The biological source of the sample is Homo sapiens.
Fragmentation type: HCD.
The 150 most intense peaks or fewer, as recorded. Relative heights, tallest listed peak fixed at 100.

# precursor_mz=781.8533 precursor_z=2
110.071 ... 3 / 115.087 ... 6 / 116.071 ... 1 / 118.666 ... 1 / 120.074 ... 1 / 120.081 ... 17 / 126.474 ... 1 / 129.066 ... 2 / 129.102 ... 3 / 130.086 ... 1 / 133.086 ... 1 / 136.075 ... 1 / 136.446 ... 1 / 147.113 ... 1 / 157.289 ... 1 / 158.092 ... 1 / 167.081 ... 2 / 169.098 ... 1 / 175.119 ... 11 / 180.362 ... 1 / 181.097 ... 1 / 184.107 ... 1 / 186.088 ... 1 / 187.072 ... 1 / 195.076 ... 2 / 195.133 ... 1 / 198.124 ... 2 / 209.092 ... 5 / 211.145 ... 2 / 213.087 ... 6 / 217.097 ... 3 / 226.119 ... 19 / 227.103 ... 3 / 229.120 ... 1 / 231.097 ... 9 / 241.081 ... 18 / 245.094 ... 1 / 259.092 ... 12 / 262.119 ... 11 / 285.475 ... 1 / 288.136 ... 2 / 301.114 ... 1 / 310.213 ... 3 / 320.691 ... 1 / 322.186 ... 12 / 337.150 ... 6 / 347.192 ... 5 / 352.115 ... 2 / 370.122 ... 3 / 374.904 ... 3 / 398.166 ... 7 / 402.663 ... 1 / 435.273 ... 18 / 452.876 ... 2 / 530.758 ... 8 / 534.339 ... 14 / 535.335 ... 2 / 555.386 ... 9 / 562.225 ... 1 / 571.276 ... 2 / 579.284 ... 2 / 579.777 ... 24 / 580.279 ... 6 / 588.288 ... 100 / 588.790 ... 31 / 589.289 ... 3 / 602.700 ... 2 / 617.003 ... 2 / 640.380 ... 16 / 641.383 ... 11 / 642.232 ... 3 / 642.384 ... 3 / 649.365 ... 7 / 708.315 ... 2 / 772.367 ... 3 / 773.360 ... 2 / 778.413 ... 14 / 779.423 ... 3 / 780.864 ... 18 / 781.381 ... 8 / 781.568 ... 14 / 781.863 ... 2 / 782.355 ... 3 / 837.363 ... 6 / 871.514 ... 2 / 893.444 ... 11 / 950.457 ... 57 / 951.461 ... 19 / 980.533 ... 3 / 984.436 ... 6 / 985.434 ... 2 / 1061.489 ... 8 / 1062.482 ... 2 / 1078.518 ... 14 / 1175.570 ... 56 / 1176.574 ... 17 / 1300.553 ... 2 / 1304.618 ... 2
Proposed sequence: EEEPQGDEDVLFR (0.99)
Mods: none; Molecular formula: C66H99N17O27; Protein match: Mucosal addressin cell adhesion molecule 1 (MADCAM1, Q13477); Protein positions: 172-184; Order taken from the database: none
Assigned peaks:
imm(F): 120.08
y1-NH3: 158.09
y1: 175.12
internal QG: 186.09
internal PQ-CO: 198.12
internal EP-H2O: 209.09
internal PQ: 226.12
internal EP: 227.10
a2: 231.10
b2-H2O: 241.08
b2: 259.09
internal QGD: 301.11
y2: 322.19
b3-H2O: 370.12
internal PQGD: 398.17
y3: 435.27
y9-H2O++: 530.76
y4: 534.34
y10-H2O++: 579.28
y10-NH3++: 579.78
y10-NH3++ M+1: 580.28
y10++: 588.29
y10++ M+1: 588.79
y10++ M+2: 589.29
internal PQGDED: 642.23
y5: 649.37
y12-H2O++: 708.32
y6: 778.41
y6 M+1: 779.42
y7: 893.44
y8: 950.46
y8 M+1: 951.46
y9-NH3: 1061.49
y9: 1078.52
y10: 1175.57
y10 M+1: 1176.57
y11: 1304.62